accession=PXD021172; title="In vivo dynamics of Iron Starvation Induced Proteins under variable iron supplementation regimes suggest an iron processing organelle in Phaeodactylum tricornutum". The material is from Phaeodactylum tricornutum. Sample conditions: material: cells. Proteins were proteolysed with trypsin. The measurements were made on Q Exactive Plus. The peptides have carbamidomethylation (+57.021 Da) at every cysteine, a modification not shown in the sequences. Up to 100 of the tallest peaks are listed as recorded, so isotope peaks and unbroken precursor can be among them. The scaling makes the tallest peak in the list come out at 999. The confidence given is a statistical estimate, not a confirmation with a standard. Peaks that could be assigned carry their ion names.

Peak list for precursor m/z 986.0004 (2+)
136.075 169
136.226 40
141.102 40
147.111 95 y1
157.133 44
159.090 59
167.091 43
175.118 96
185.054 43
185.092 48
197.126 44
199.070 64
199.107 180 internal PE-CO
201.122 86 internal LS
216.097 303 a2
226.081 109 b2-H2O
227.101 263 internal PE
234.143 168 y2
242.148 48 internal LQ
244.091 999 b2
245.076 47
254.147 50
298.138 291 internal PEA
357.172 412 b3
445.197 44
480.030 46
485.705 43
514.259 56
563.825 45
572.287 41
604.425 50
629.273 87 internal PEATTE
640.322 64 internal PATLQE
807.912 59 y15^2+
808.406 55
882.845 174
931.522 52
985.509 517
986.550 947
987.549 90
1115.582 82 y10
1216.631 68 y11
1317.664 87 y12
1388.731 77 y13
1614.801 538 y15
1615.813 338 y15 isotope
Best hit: NEIPEATTEPATLQELSK
Certainty: probable
Alternatives: none
Monoisotopic mass: 1969.9844 Da
Precursor error: +0.9 ppm
Share of listed intensity explained: 60%
Source protein: Gamma-soluble NSF attachment protein (PTTT1_LOCUS22374, A0A8J9TLP1)
Residues the ladder does not order: N1-E2, P4-E5, E9-L16